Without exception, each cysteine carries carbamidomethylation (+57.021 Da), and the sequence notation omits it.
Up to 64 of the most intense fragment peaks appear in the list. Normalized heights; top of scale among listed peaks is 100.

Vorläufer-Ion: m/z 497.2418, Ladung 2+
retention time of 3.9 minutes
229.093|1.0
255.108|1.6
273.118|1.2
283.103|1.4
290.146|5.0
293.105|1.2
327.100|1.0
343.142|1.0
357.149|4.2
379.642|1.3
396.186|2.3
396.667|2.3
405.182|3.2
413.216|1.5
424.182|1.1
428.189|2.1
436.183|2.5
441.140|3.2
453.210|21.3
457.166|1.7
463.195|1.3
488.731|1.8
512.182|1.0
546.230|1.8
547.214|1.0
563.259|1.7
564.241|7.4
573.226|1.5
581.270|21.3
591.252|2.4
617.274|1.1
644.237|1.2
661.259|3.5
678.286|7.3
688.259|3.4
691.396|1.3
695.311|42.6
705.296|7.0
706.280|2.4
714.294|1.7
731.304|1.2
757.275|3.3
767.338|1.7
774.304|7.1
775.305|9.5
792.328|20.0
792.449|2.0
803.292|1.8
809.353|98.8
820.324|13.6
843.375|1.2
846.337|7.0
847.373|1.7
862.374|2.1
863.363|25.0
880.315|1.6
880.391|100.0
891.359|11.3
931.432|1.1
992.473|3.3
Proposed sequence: IANNQYDR, high
Modifications: none
Molecular formula: C41H64N14O15
Mass error: +1.5 ppm
Cleavages seen: 6 of 7
Identified fragments: y2 = 290.146; y3 = 453.210; y4 = 581.270; y5 = 695.311; y6 = 809.353; y6++ = 405.182; y7 = 880.391; b4 = 413.216; y2-NH3 = 273.118; y3-NH3 = 436.183; y4-H2O = 563.259; y4-NH3 = 564.241; y5-NH3 = 678.286; y6-NH3 = 792.328; y6-NH3++ = 396.667; y7-H2O = 862.374; y7-NH3 = 863.363; b4-NH3 = 396.186; precursor-NH3++ = 488.731; internal NN = 229.093; internal NNQ = 357.149; internal ANNQ = 428.189

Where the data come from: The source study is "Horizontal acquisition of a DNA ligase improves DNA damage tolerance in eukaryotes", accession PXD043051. The sample comes from Adineta vaga. Experimental condition: material: whole animal soluble protein extract. Digestion: trypsin. The experiment used timsTOF Pro as its mass spectrometer.